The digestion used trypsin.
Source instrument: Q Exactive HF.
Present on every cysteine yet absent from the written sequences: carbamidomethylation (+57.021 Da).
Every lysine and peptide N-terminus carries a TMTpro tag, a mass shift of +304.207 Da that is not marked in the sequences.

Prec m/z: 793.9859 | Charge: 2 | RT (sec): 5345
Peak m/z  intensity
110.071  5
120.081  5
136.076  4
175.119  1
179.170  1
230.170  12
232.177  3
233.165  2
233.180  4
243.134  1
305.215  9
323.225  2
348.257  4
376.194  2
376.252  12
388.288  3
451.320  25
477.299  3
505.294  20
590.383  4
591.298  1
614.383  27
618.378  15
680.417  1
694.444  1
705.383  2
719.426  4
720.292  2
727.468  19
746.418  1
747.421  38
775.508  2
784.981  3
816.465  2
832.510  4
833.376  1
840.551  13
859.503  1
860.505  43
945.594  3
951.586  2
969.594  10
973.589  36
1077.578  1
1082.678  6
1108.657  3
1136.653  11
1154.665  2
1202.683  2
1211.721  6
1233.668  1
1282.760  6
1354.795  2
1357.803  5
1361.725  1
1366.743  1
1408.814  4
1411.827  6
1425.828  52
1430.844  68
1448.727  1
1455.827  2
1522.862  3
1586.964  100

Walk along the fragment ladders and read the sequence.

The precursor at m/z 793.9859 with charge 2+ has a neutral mass of 1585.957 Da.

y ladder from the C-terminus, baseline water + proton = 19.018:
y1 451.320: +432.302 = K(+304.21)
y2 614.383: +163.063 = Y
y3 727.468: +113.085 = L/I
y4 840.551: +113.083 = L/I
y5 969.594: +129.043 = E
y6 1082.678: +113.084 = L/I
y7 1211.721: +129.043 = E
What remains between the final y ion and the whole peptide (MH+)? 375.24 = A with the terminal +304.21

b series, read from the N-terminus, starting from a proton (1.007):
b1 376.252: +375.245 = A with the terminal +304.21
b2 505.294: +129.042 = E
b3 618.378: +113.084 = L/I
b4 747.421: +129.043 = E
b5 860.505: +113.084 = L/I
b6 973.589: +113.084 = L/I
b7 1136.653: +163.064 = Y
From the last b ion up to MH+ less water: 432.30 = K(+304.21)

The peptide AEIELLYK is the match, with a theoretical mass of 1585.958 Da. These steps cannot tell L from I.

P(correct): 99%
Ions assigned: 136.076 [Imm-Y]; 243.134 [EI internal]; 305.215 [cleaved tag]; 348.257 [a1]; 376.252 [b1]; 451.320 [y1]; 477.299 [a2]; 505.294 [b2]; 590.383 [a3]; 614.383 [y2]; 618.378 [b3]; 719.426 [a4]; 727.468 [y3]; 747.421 [b4]; 784.981 [prec-H2O 2+]; 832.510 [a5]; 840.551 [y4]; 860.505 [b5]; 945.594 [a6]; 951.586 [y5-H2O]; 969.594 [y5]; 973.589 [b6]; 1082.678 [y6]; 1108.657 [a7]; 1136.653 [b7]; 1211.721 [y7]; 1586.964 [prec]